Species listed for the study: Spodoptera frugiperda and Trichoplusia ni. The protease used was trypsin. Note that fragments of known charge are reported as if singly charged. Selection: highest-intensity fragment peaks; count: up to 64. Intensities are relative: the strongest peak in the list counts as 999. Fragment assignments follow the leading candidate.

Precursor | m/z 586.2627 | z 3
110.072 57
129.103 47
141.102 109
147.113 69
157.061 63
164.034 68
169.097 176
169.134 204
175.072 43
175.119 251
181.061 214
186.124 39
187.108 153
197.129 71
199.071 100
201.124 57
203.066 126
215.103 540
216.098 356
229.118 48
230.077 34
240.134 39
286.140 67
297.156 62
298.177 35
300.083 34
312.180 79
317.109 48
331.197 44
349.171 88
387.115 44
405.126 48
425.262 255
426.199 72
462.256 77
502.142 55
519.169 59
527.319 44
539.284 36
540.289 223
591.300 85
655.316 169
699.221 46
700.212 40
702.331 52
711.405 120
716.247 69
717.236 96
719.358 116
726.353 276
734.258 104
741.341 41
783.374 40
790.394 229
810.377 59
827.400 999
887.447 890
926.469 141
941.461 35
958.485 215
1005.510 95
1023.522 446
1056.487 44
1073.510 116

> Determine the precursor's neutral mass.
1755.766 Da [(m/z − 1.00728) × 3].

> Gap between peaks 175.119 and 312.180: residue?
The gap equals 137.061 and corresponds to histidine (H), which has a residue mass of 137.059.

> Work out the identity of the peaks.
mz,ion
175.119,y1
312.180,y2
425.262,y3
540.289,y4
655.316,y5
726.353,y6
827.400,y7
926.469,y8
1023.522,y9
216.098,b2
734.258,b7
810.377,y7-NH3
1005.510,y9-H2O
199.071,b2-NH3
716.247,b7-H2O
717.236,b7-NH3
169.134,PV-CO internal
175.072,SD-CO internal
197.129,PV internal
201.124,VT internal
203.066,SD internal
229.118,DL internal
230.077,DN internal
298.177,PVT internal
317.109,SDN internal
405.126,SDSD internal
426.199,DNPV internal
110.072,immonium H

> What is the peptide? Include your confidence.
SQSDSDNPVTADDLHR
Est. probability: 99%

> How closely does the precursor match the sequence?
Theoretical m/z = 586.2626, thus error = +0.2 ppm.

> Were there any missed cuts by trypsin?
No site was missed.

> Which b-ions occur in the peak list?
b2 and b7.

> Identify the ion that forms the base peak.
The ion y7 accounts for m/z 827.400: the last 7 residues (TADDLHR), charge 1+.